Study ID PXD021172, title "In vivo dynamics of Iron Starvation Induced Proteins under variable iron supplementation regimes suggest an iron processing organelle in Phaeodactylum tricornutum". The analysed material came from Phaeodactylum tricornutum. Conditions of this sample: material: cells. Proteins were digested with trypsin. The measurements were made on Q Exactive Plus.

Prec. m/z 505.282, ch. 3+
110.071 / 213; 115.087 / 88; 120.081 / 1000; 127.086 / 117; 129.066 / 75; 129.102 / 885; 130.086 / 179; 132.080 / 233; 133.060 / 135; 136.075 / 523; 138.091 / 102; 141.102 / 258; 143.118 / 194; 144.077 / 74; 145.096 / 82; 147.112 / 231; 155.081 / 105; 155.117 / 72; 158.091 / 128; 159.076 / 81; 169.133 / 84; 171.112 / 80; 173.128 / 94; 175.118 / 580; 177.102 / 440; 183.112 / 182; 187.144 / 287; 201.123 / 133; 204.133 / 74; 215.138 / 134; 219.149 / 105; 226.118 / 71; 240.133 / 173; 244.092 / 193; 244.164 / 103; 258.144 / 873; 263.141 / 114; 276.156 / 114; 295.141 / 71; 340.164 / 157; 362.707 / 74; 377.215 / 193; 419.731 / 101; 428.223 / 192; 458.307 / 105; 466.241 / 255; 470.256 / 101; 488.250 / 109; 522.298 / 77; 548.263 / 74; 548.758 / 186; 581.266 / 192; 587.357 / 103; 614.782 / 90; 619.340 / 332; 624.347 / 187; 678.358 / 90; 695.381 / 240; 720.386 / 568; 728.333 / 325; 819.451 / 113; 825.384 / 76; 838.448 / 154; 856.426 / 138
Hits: not identified